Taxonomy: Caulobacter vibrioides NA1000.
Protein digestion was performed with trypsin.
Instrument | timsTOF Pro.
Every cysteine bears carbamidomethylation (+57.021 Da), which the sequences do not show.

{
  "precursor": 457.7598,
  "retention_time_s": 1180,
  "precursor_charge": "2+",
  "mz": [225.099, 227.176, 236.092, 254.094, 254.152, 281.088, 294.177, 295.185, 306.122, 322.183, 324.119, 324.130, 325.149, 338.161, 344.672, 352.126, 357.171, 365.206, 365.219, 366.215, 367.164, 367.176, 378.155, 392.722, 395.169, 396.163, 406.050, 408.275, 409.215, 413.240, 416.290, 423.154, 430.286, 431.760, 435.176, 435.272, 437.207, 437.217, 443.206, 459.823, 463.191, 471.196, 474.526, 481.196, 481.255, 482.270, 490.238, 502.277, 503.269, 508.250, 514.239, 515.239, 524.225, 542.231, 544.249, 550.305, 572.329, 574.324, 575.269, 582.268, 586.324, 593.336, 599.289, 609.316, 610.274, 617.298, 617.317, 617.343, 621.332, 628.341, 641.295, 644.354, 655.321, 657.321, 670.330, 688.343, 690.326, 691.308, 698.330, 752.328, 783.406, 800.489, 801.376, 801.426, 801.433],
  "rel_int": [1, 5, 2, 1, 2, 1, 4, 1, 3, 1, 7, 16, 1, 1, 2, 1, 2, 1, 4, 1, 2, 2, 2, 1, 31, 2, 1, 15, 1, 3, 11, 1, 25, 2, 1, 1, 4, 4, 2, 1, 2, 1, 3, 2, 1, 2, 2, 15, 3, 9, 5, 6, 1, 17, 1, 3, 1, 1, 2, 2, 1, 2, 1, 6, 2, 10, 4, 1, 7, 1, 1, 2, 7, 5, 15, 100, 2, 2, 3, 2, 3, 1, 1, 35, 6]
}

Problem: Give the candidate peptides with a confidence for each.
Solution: LIADHAFK, very strong

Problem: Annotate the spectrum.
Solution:
- 294.177: y2
- 365.219: y3
- 502.277: y4
- 617.298: y5
- 688.343: y6
- 344.672: y6(2+)
- 801.426: y7
- 227.176: b2
- 413.240: b4
- 550.305: b5
- 621.332: b6
- 599.289: y5-H2O
- 670.330: y6-H2O
- 783.406: y7-H2O
- 324.130: int ADH
- 395.169: int ADHA
- 437.217: int IADH
- 471.196: int DHAF